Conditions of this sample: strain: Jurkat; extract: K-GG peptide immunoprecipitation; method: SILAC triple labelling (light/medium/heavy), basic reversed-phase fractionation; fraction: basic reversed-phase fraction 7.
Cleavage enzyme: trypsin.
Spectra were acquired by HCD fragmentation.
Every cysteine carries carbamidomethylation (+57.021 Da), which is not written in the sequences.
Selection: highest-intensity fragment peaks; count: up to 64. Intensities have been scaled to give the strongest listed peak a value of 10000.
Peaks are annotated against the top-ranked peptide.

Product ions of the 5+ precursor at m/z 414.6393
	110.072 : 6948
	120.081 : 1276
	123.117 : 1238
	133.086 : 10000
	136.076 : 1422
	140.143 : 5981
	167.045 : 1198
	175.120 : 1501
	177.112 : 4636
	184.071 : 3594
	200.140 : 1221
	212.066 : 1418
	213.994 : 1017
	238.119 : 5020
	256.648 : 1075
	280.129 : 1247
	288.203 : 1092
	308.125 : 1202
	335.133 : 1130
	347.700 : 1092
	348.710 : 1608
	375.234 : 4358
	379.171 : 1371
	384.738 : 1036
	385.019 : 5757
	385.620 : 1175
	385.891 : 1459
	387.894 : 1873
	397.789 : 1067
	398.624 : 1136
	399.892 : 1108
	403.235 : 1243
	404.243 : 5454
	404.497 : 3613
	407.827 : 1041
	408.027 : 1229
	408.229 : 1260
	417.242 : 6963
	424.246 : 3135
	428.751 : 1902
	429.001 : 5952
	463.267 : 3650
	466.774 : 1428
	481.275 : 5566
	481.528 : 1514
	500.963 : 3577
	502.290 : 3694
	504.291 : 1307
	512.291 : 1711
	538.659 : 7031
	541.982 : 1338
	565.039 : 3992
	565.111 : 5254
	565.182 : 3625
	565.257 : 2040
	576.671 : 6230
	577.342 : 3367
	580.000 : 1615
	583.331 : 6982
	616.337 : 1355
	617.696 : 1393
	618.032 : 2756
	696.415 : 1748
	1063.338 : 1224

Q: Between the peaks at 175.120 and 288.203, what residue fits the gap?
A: With a residue mass of 113.084, leucine or isoleucine (L/I) matches the gap of 113.083.

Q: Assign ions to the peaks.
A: 175.120 y(1), 288.203 y(2), 375.234 y(3), 512.291 y(4), 256.648 y(4)^2, 583.331 y(5), 696.415 y(6), 348.710 y(6)^2, 417.242 y(7)^2, 466.774 y(8)^2, 502.290 y(9)^2, 616.337 y(11)^2, 463.267 y(12)^3, 500.963 y(13)^3, 538.659 y(14)^3, 576.671 y(15)^3, 408.229 y(7)-H2O^2, 212.066 b(2)-NH3, 110.072 Imm-H

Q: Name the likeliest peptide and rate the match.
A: NNLNLLRDLAVHIAHSLR
Conf.: very strong, 99%

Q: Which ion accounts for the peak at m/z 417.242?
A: The identity of the m/z 417.242 peak is y(7)^2: the last 7 residues (HIAHSLR), charge 2+.

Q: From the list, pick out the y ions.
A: y1, y2, y3, y4, y5, y6, y7, y8, y9, y11, y12, y13, y14 and y15.

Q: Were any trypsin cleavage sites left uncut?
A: 1 skipped, after R7.

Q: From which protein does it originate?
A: Alanyl-tRNA editing protein Aarsd1 (AARSD1, Q9BTE6), residues 288 to 305.